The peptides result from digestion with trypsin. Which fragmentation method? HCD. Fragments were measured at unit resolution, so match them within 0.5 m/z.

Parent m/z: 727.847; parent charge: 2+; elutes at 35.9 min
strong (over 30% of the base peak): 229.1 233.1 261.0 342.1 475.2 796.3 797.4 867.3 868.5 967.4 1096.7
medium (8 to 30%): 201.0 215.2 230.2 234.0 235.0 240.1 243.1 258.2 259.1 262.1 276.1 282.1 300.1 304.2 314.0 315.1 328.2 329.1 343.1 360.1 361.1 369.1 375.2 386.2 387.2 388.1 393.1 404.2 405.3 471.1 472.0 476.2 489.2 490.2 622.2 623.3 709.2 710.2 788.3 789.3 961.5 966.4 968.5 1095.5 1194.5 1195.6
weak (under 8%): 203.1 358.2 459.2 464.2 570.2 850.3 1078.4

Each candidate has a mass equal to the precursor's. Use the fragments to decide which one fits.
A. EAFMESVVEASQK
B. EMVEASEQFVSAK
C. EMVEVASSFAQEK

Candidate C.

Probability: 0.99
Peak assignments:
233.1	a2
261.0	b2
867.3	y8
342.1	b3-18
796.3	y7
475.2	y4
360.1	b3
471.1	b4-18
489.2	b4
966.4	y9
404.2	y3
622.2	y5
243.1	b2-18
386.2	y3-18
1095.5	y10
709.2	y6
276.1	y2
1194.5	y11
570.2	b5-18
850.3	y8-17
1078.4	y10-17